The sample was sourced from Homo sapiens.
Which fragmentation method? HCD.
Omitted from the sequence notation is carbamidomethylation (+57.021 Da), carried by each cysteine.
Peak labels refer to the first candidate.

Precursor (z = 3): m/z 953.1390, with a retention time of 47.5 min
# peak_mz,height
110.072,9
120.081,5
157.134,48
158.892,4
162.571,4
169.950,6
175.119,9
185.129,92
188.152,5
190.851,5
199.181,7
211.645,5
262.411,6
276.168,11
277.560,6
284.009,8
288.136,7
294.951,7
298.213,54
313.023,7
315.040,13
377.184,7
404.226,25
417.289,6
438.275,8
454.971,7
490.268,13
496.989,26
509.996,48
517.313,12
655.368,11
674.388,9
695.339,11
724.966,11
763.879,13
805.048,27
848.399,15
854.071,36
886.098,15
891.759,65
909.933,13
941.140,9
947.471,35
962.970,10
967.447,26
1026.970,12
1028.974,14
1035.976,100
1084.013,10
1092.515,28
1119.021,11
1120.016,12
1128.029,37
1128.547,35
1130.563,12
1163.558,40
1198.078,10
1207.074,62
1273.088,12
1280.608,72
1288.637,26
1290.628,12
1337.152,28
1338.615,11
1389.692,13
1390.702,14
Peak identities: {"y1": 175.119, "y2": 276.168, "y3": 404.226, "y4": 517.313, "y9": 1130.563, "y11": 1288.637, "y12": 1389.692, "y12++": 695.339, "y13++": 763.879, "y15++": 909.933, "y16++": 967.447, "y17++": 1035.976, "y18++": 1092.515, "y19++": 1128.029, "y20++": 1163.558, "y21++": 1207.074, "y22++": 1280.608, "y22+++": 854.071, "y23++": 1337.152, "b2": 185.129, "b3": 298.213, "b7": 674.388, "y17-H2O++": 1026.970, "y18-NH3++": 1084.013, "y19-H2O++": 1119.021, "y21-H2O++": 1198.078, "b18-H2O++": 962.970, "a2": 157.134, "precursor-NH3+++": 947.471, "internal FSAA": 377.184, "imm(H)": 110.072, "imm(F)": 120.081, "y12 M+1": 1390.702}
Top hit: AIIFSAAIHDYEHTGTTNNFHIQTR, 0.99
Chemical formula: C127H189N37O39
Mass error: +0.3 ppm
Share of listed intensity explained: 67%
Cleavages seen: 17 of 24
Observed mass: 2856.395 Da
Order taken from the database: A1-I2, Y11-E12, G15-T16, T17-H21